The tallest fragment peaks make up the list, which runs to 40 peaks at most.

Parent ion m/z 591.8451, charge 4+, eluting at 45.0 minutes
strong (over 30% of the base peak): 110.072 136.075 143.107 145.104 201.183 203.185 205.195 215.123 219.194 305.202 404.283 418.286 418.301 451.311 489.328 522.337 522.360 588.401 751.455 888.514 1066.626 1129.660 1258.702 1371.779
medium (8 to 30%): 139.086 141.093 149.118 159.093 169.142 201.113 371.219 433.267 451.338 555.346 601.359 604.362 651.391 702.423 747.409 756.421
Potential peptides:
1. [iTRAQ8plex]-IAVYHLQELASAELAK[iTRAQ8plex]: 0.98
Formula: C94[13C]14H178N26[15N]2O30
Error: -6.8 ppm
Share of listed intensity explained: 45%
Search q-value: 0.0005
Protein's organism: Felis catus
Precursor neutral mass: 2363.351 Da
Order not fixed by the main ion series: L6-Q7, A10-L14
Ion assignments: imm(H) 110.072, imm(Y) 136.075, b1 418.301, y1 451.311, b2 489.328, y2 522.360, b3 588.401, b4 751.455, b11-H2O++ 756.421, b5 888.514, b7 1129.660, b8 1258.702, b9 1371.779

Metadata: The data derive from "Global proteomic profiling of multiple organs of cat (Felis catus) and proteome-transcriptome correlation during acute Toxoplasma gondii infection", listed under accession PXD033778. The sample derives from Felis catus. Conditions of this sample: time: 7 days post-infection. enzyme=trypsin. Which instrument? TripleTOF 5600.